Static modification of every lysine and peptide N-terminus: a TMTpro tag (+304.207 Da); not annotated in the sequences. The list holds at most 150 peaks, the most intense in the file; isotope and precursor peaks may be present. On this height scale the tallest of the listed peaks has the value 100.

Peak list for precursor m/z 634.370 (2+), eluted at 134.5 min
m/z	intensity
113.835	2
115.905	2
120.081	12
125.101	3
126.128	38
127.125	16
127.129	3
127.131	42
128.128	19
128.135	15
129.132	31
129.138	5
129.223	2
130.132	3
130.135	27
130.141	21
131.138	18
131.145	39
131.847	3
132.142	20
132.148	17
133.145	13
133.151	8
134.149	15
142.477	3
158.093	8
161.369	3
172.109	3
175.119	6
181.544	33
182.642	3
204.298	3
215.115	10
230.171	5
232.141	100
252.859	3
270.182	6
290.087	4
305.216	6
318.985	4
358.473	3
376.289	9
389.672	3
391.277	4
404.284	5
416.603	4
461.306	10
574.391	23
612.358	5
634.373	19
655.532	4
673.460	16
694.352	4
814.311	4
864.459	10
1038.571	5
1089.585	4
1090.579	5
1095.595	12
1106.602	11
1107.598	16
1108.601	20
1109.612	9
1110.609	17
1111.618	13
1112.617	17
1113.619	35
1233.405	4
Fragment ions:
y1 +R: 175.119
y2 +G: 232.141
y6: 694.352
y8 +GL: 864.459
b1 +V: 404.284
b2 +G: 461.306
b3 +L: 574.391
b4 +V: 673.460
y1-NH3: 158.093
y2-NH3: 215.115
a1: 376.289
precursor++: 634.373
GLV internal: 270.182
imm F: 120.081
cleaved tag: 305.216
tag reporter: 126.128
tag reporter: 127.125
tag reporter: 127.129
tag reporter: 127.131
tag reporter: 128.128
tag reporter: 128.135
tag reporter: 129.132
tag reporter: 129.138
tag reporter: 130.132
tag reporter: 130.135
tag reporter: 130.141
tag reporter: 131.138
tag reporter: 131.145
tag reporter: 132.142
tag reporter: 132.148
tag reporter: 133.145
tag reporter: 133.151
tag reporter: 134.149
What it could be:
  VGLVFTDGR, 0.95
Modifications: only the fixed ones | Chemical formula: C51[13C]7H95N13[15N]2O16 | Share of listed intensity explained: 69% | Bonds covered: 6 of 8 | Measured neutral mass: 1266.725 Da | Stretches of unproven order: F5-D7

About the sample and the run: Sample: Mus musculus. The digestion used trypsin. The peptides were measured on Orbitrap Fusion.